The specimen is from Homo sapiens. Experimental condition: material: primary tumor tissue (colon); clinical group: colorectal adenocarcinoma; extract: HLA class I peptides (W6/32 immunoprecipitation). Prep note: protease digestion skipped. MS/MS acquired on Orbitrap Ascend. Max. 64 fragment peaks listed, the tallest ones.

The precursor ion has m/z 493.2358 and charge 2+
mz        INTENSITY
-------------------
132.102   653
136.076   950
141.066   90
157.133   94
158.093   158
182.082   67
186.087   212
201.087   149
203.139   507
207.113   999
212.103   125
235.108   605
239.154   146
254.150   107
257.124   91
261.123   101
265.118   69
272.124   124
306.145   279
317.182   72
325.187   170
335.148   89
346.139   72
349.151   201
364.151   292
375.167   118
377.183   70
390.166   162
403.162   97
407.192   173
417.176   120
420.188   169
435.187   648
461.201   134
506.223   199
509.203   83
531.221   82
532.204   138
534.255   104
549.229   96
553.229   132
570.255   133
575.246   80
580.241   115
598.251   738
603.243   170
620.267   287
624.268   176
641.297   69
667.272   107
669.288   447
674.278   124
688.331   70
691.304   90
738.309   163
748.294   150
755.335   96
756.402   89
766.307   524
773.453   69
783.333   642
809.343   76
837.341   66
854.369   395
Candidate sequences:
1) YAAEYANAL [99%]
Mods: none | Formula: C45H64N10O15 | Protein match: Dual oxidase maturation factor 2 (DUOXA2, Q1HG44) | Residues: 138-146 | Organism: Homo sapiens | Neutral mass: 984.457 Da
Assignments: y1 132.102; imm. Y 136.076; int(AN-CO) 158.093; int(AN) 186.087; int(AE) 201.087; y2 203.139; a2 207.113; b2 235.108; int(ANA) 257.124; int(AAE) 272.124; b3 306.145; y3 317.182; int(AEY-H2O) 346.139; int(YAN) 349.151; int(AEY) 364.151; a4 407.192; b4-H2O 417.176; int(YANA) 420.188; b4 435.187; y5-NH3 534.255; a5 570.255; b5-H2O 580.241; b5 598.251; a6 641.297; b6 669.288; a7 755.335; b7-NH3 766.307; b7 783.333; b8-NH3 837.341; b8 854.369